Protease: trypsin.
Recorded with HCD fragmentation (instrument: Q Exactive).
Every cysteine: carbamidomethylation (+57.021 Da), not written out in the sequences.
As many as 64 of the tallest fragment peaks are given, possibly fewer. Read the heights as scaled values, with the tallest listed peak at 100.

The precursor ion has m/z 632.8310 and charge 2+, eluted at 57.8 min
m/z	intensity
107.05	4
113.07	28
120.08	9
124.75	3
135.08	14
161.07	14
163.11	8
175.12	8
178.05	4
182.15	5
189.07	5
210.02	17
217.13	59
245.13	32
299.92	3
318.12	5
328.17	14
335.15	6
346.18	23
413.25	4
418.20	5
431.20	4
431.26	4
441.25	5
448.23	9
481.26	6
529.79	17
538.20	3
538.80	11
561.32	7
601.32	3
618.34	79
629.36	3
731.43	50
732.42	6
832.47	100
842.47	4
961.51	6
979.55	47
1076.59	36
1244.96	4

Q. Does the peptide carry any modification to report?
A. No, nothing to report.

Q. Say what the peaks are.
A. 175.12 y1 | 335.15 y2 | 448.23 y3 | 561.32 y4 | 618.34 y5 | 731.43 y6 | 832.47 y7 | 979.55 y8 | 1076.59 y9 | 538.80 y9²⁺ | 189.07 b2 | 318.12 y2-NH3 | 431.20 y3-NH3 | 481.26 y8-H2O²⁺ | 529.79 y9-H2O²⁺ | 161.07 a2 | 217.13 internal-PF-CO | 245.13 internal-PF | 328.17 internal-PFT-H2O | 346.18 internal-PFT | 629.36 internal-PFTLGL | 120.08 immonium F

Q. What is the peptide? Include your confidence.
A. GMPFTLGLICR
ID confidence: very strong

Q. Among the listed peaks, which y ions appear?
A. y1, y2, y3, y4, y5, y6, y7, y8 and y9.

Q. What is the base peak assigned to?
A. m/z 832.47 is assigned as y7, that is, the last 7 residues (TLGLICR), charge 1+.

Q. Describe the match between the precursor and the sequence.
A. With a calculated m/z of 632.8307, the error comes to +0.5 ppm.